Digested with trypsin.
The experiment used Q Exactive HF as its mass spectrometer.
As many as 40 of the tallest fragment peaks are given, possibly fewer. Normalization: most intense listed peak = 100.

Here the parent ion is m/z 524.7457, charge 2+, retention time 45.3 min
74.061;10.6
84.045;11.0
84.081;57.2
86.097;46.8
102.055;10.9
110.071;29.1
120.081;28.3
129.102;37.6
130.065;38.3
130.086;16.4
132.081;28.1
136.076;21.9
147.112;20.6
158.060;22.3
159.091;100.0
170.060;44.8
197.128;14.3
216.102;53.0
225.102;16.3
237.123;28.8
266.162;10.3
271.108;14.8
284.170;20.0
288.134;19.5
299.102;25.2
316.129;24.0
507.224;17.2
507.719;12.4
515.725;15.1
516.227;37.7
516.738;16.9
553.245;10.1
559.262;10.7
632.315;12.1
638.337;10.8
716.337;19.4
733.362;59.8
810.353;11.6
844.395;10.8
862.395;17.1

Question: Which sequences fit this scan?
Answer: WETSFNHK
Estimated confidence: 0.99

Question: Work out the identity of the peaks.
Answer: 74.061 is imm T, 84.045 is imm E-H2O, 84.081 is imm K-NH3, 102.055 is imm E, 110.071 is imm H, 120.081 is imm F, 129.102 is y1-H2O, 130.086 is y1-NH3, 147.112 is y1, 159.091 is imm W, 266.162 is y2-H2O, 284.170 is y2, 288.134 is a2, 316.129 is b2, 516.227 is precursor-NH3²⁺, 632.315 is y5, 716.337 is y6-NH3, 733.362 is y6, 844.395 is y7-H2O, 862.395 is y7

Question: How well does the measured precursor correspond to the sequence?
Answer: Since the calculated m/z is 524.7460, the error works out to -0.5 ppm.

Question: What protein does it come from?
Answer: Plasma serine protease inhibitor (SERPINA5, P05154), residues 209 to 216.

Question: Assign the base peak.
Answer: The ion imm W accounts for m/z 159.091: the immonium ion of tryptophan.